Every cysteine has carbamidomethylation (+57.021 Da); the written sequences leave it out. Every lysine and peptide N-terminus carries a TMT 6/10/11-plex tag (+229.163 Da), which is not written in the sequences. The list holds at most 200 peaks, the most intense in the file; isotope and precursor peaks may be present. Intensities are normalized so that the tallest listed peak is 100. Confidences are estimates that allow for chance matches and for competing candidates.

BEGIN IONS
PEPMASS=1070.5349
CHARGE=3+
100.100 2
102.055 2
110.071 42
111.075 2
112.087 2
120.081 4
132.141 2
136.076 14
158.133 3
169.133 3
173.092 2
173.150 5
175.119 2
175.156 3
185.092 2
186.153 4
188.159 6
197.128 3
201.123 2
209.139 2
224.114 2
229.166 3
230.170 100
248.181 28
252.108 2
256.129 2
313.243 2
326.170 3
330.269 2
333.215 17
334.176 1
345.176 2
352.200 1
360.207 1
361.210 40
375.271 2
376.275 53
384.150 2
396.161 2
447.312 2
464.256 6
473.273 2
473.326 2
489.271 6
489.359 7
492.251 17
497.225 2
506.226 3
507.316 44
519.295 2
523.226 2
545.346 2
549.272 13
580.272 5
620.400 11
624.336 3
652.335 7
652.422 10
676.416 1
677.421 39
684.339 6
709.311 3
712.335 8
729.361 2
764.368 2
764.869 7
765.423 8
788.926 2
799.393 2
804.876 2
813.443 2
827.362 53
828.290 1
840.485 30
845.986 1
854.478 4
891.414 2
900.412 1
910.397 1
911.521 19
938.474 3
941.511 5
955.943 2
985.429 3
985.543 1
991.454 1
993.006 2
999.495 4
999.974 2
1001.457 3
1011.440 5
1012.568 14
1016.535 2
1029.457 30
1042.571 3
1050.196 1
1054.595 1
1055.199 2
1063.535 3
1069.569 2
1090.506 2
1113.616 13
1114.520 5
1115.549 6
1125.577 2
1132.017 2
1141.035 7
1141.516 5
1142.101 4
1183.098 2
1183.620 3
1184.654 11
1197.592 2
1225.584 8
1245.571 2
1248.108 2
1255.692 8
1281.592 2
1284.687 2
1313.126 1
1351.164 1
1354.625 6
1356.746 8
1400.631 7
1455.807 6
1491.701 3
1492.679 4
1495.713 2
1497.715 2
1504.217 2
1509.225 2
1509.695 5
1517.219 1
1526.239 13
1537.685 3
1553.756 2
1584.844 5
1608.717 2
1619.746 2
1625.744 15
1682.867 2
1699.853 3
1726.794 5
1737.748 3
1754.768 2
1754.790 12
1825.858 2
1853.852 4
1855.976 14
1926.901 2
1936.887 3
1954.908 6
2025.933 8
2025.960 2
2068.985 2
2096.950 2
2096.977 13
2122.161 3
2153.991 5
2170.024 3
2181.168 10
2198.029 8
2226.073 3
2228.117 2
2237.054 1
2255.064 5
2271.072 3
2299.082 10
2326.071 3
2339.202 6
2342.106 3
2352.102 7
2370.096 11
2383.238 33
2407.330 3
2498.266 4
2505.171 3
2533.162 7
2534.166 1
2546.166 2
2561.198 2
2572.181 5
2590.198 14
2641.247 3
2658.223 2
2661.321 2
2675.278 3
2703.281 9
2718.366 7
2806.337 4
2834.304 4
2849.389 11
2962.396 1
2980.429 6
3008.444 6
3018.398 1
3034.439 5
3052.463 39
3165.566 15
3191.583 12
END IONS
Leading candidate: MMGYDTTPVERDEVTAATTAYGIMK
Confidence: 99%
Not ruled out: n/a
Calculated monoisotopic mass: 3208.5860 Da; Precursor mass error: -1.0 ppm; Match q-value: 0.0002; Neutral mass: 3208.583 Da; Order not shown by the fragments: P8-V9, R11-D12
Ion assignments:
230.170 cleaved tag
376.275 y1
827.362 b5
507.316 y2
361.210 b1
677.421 y4
2383.238 y20
840.485 y5
1029.457 b7
911.521 y6
492.251 b2
333.215 a1
1625.744 b12
136.076 imm(Y)
2590.198 b22
1012.568 y7
1855.976 y15
2096.977 b17
549.272 b3
1113.616 y8
1754.790 b13
2370.096 b20
620.400 y3
1184.654 y9
2849.389 y24
2299.082 b19
2703.281 b23
1356.746 y11
712.335 b4
2025.933 b16
1225.584 b9
1255.692 y10
2198.029 b18
2718.366 y23
2352.102 b20-H2O
1141.035 b19-H2O²⁺
2533.162 b21
1954.908 b15
684.339 a4
1455.807 y12
464.256 a2
1354.625 b10
1584.844 y13
1726.794 a13
1011.440 b7-H2O
2572.181 b22-H2O
1853.852 b14
2806.337 a24
2498.266 y21
2834.304 b24
2675.278 a23
326.170 int(PVE)
1001.457 a7
197.128 int(PV)
2271.072 a19
169.133 int(PV-CO)
2505.171 a21
2342.106 a20
1936.887 b15-H2O
2170.024 a18
1090.506 b18-H2O²⁺
173.092 int(TA)
2068.985 a17
993.006 y16²⁺
102.055 imm(E)
112.087 imm(R-NH3)
1926.901 a15
1608.717 b12-NH3
2661.321 y22
345.176 int(TAAT)
1825.858 a14
201.123 int(VT)
2534.166 b21+i
334.176 int(YGI)
1351.164 y23-NH3²⁺
910.397 b6-H2O

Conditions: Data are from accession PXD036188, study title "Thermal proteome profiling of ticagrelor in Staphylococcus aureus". The sample material stems from Staphylococcus aureus. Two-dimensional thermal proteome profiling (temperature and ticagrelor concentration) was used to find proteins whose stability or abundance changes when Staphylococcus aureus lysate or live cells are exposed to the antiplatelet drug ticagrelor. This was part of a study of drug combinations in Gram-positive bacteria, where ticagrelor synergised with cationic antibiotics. The peptides result from digestion with trypsin. Instrument used: Q Exactive.